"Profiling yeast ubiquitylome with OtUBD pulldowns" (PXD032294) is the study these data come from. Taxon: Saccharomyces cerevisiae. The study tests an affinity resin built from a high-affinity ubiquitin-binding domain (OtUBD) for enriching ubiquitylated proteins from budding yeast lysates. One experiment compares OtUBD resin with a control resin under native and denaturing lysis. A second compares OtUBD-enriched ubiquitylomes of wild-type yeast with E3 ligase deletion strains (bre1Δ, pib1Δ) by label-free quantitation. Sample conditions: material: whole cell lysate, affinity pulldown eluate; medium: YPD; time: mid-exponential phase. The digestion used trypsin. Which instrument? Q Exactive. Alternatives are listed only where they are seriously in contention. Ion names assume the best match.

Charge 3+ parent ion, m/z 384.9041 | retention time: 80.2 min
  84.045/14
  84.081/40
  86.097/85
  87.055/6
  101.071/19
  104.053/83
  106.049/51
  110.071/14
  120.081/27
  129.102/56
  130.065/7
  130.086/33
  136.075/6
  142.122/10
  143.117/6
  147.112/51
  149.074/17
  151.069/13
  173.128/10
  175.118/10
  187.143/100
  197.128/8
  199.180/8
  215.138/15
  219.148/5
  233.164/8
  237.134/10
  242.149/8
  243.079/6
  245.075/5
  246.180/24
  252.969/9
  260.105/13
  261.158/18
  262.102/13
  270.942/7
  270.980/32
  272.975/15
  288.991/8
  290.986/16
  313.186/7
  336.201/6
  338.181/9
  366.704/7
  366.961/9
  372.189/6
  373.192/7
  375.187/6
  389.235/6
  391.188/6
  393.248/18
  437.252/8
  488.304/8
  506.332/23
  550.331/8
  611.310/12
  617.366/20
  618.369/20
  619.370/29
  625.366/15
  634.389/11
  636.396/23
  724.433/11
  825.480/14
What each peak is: {"imm E-H2O": 84.045, "imm K-NH3": 84.081, "imm L/I": 86.097, "imm H": 110.071, "y1-H2O": 129.102, "y1-NH3": 130.086, "y1": 147.112, "a2": 187.143, "b2-H2O": 197.128, "b2": 215.138, "y5^2+": 313.186, "int(VHV)": 336.201, "int(TVH)": 338.181, "y3": 389.235, "int(TVHV)": 437.252, "y4": 488.304, "y5": 625.366, "y6": 724.433, "y7": 825.480}
Putative peptide: TIITVHVIEK - 99%
PTMs: none
Precursor error: -0.8 ppm
Explained intensity: 42%
Bond coverage: 7 of 9
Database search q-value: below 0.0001
Species: Saccharomyces cerevisiae
Precursor neutral mass: 1151.690 Da